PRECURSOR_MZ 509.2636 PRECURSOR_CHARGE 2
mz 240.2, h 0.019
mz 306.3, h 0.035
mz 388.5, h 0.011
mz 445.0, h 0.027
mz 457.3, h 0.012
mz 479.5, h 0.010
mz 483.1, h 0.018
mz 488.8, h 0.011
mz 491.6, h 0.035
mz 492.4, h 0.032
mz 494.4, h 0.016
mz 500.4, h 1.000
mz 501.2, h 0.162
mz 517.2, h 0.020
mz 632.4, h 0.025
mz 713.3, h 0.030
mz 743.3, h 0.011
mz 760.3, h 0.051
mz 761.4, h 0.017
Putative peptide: EKQDELQK, probability 0.99
Mods: none
Formula: C42H72N12O17
Intensity explained: 73%
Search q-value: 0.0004
Protein: Endoplasmic reticulum resident protein 29 (BEMITA_LOCUS688, A0A9P0A0Y6)
Taxon: Bemisia tabaci
Order not shown by the fragments: D4-K8
Ion assignments: y5 632.4, y6 760.3, y7^2 445.0, parent-18^2 500.4, y6+i 761.4

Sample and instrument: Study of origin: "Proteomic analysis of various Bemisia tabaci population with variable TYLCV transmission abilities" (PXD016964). Sample from Bemisia tabaci. Peptides were generated by digestion with trypsin. Instrument of acquisition: LTQ Orbitrap Velos. MS2 resolution: low (0.5 m/z tolerance).